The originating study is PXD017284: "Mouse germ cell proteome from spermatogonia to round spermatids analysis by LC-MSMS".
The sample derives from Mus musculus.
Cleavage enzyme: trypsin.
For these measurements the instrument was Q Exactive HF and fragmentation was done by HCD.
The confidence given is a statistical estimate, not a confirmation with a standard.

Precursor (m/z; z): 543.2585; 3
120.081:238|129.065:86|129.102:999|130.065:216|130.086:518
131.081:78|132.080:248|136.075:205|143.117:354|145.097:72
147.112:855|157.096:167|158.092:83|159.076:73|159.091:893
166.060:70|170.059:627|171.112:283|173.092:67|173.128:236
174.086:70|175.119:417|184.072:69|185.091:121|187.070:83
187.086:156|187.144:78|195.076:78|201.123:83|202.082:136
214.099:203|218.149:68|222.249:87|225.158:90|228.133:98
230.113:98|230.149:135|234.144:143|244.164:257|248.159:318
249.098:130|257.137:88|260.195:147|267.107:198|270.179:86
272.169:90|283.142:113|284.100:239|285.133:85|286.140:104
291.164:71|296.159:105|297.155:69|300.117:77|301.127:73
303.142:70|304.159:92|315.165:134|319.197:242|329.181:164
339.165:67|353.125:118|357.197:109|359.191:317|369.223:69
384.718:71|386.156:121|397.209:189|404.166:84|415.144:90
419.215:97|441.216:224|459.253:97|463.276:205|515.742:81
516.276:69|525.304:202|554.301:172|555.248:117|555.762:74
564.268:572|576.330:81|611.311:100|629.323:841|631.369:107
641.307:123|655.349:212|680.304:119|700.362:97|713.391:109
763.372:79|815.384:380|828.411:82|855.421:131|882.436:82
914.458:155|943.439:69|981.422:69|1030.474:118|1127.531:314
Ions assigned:
147.11  y1 +K
218.15  y2 +A
319.20  y3 +T
576.33  y5 +KE
713.39  y6 +H
357.20  y6++
828.41  y7 +N(+0.98)
943.44  y8 +D
1030.47  y9 +S
515.74  y9++
1127.53  y10 +P
564.27  y10++
301.13  b2 +WN
129.10  y1-H2O
130.09  y1-NH3
201.12  y2-NH3
555.76  y10-NH3++
284.10  b2-NH3
297.16  internal NSL-H2O
300.12  internal PSD
315.17  internal NSL
359.19  internal KET
415.14  internal PSDN(+0.98)
159.09  W immonium
Interpretation: WNSLPSDN(+0.98)HKETAK (almost certain)
Elemental formula: C70H106N20O25; Precursor error: -6.2 ppm; Matched intensity: 35%; Cleavages seen: 10 of 13; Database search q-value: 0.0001; Protein match: Mitochondrial import receptor subunit TOM34 (Tomm34, Q9CYG7); Taxon: Mus musculus